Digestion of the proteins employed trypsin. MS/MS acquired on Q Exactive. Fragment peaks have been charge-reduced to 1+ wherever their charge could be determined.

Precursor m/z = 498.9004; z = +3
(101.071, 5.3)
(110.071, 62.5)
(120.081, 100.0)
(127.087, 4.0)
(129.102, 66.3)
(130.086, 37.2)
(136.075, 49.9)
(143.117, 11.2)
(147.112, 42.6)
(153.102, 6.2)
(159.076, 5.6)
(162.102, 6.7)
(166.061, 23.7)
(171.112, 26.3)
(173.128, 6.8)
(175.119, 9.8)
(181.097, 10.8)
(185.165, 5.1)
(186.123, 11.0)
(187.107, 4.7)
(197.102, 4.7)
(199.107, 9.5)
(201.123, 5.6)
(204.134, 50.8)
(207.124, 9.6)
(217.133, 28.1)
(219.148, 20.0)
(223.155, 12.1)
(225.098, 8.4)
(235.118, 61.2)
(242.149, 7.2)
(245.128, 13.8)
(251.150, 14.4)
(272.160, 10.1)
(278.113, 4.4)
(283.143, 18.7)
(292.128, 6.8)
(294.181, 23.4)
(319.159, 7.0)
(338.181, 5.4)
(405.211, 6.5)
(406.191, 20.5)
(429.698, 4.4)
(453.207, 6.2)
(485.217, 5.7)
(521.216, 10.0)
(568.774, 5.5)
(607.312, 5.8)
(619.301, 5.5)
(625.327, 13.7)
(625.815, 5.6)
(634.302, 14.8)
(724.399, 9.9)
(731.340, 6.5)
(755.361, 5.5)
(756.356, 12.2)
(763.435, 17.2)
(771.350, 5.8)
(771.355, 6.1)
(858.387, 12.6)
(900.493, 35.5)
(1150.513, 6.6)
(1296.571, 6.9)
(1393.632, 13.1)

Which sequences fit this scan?
TPFYQSHIDSN[+0.9840]GK, 0.99

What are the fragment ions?
101.071	Q immonium
110.071	H immonium
120.081	F immonium
129.102	y(1)-18
130.086	y(1)-17
136.075	Y immonium
147.112	y(1)
171.112	a(2)
181.097	b(2)-18
186.123	y(2)-18
187.107	y(2)-17
197.102	internal SH-28
199.107	b(2)
204.134	y(2)
217.133	internal PF-28
223.155	internal HI-28
225.098	internal SH
245.128	internal PF
251.150	internal HI
292.128	internal YQ
319.159	y(3)
338.181	internal SHI
406.191	y(4)
429.698	y(8)^2
453.207	internal SHID
485.217	y(9)-17^2
521.216	y(5)
634.302	y(6)
771.355	y(7)
858.387	y(8)
1296.571	y(11)
1393.632	y(12)

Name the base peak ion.
The peak at m/z 120.081 is F immonium: the immonium ion of phenylalanine.

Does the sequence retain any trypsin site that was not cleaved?
Missed sites: 0.

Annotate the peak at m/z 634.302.
The ion y(6) accounts for m/z 634.302: the last 6 residues (IDSNGK), charge 1+.

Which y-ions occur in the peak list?
y1, y2, y3, y4, y5, y6, y7, y8, y11 and y12.